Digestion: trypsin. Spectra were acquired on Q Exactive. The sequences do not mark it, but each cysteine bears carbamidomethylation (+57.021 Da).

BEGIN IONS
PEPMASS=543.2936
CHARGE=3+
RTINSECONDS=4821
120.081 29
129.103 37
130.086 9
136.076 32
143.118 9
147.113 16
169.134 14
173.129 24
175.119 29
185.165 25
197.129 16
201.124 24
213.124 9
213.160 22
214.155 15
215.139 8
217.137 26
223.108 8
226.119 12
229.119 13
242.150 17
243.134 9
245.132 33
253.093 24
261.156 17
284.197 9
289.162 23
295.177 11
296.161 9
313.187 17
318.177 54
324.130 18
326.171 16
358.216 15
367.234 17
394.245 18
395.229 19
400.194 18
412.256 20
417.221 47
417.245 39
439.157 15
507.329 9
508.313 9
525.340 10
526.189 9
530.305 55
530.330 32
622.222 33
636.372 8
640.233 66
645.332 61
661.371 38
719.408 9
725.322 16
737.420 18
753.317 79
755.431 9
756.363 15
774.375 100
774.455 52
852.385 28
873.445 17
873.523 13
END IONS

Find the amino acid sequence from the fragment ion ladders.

For the precursor at m/z 543.2936 in charge state 3+, the neutral mass is 1626.859 Da.

From a start of water plus a proton (19.018), the y ions read from the C-terminal end:
y1 175.119: +156.101 = R
y2 289.162: +114.043 = N
y3 417.221: +128.059 = Q
y4 530.305: +113.084 = L/I
y5 645.332: +115.027 = D
y6 774.375: +129.043 = E
y7 873.445: +99.070 = V
From the last y ion to the whole peptide (MH+): 754.42 = an unresolved gap

The b series goes from the N-terminus, and its starting value is a proton (1.007):
b2 242.150: +241.143 = a gap (could be L/I + Q, in either order)
b3 313.187: +71.037 = A
b4 412.256: +99.069 = V
b5 525.340: +113.084 = L/I
b7 755.431: +230.091 = a gap (could be E + T, or M + V, in either order)

Partial sequence: {241.143}AVL{230.091}VEDLQNR. L = Leu or Ile.

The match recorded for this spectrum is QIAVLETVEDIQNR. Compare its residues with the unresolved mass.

241.143 Da is QI, whose residues add up to 241.143.
230.091 Da is ET, whose residues add up to 230.090.
Peptide mass: 1626.858 Da (calculated).

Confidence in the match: confident
Peaks accounted for: {"175.119": "y1", "214.155": "a2", "242.150": "b2", "284.197": "int. IAV", "289.162": "y2", "295.177": "b3-18", "296.161": "b3-17", "313.187": "b3", "394.245": "b4-18", "395.229": "b4-17", "400.194": "y3-17", "412.256": "b4", "417.221": "y3", "507.329": "b5-18", "508.313": "b5-17", "525.340": "b5", "530.305": "y4", "636.372": "b6-18", "645.332": "y5", "737.420": "b7-18", "755.431": "b7", "756.363": "y6-18", "774.375": "y6", "873.445": "y7"}
Looks chimeric with: DHADSNIVIMLVGNK (3+, m/z 542.62): y1 147.113, b2 253.093, y2 261.156, y3 318.177, b3 324.130, y4 417.245, b4 439.157, b5 526.189, y5 530.330, b6 640.233, y6 661.371, b7 753.317, y7 774.455, b8 852.385, y8 873.523